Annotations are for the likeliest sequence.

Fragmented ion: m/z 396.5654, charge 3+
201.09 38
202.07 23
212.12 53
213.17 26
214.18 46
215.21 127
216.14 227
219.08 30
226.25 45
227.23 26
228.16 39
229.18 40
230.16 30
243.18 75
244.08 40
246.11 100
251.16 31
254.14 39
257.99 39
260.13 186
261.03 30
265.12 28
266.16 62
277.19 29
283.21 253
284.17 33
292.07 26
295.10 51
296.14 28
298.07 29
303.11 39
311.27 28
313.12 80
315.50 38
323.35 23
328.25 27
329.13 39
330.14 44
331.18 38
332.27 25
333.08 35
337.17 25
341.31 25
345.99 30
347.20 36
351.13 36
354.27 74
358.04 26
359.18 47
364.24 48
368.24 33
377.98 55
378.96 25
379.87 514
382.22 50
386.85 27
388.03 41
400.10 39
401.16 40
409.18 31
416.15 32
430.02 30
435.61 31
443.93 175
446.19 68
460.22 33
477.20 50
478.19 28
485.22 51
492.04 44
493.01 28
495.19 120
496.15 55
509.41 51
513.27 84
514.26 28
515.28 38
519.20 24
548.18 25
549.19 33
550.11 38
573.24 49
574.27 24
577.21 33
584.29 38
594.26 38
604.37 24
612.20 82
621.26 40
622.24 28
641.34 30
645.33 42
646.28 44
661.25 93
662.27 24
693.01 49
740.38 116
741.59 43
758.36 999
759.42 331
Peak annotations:
| m/z | ion |
|---|---|
| 246.11 | y2 +VK |
| 359.18 | y3 +I |
| 446.19 | y4 +S |
| 604.37 | y6 +GT |
| 661.25 | y7 +G |
| 758.36 | y8 +P |
| 379.87 | y8^2 |
| 443.93 | y9^2 +K |
| 584.29 | b6 |
| 641.34 | b7 +G |
| 740.38 | y8-18 |
| 662.27 | y7 isotope |
| 759.42 | y8 isotope |
Suggested sequence: GLMKPGGTSIVK (near certain, 99%)
Molecular formula: C52H94N14O15S; Bond coverage: 8 of 11; From protein: Sporulation killing factor (skfA, O31422); Protein positions: 15-26; Taxon: Bacillus subtilis; Neutral mass: 1186.674 Da; Residues whose order the peaks leave open: G1-M3, V11-K12

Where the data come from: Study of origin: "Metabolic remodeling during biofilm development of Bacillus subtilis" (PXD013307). Sample: Bacillus subtilis subsp. subtilis NCIB 3610 = ATCC 6051 = DSM 10. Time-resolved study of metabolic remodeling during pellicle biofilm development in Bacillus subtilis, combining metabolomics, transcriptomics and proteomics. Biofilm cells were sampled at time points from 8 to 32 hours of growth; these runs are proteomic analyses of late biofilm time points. Sample details: strain: NCIB 3610; material: pellicle biofilm cells; time: 28 h. Proteins were cut into peptides with trypsin. Fragmentation by HCD. Fragments were measured at unit resolution, so match them within 0.5 m/z.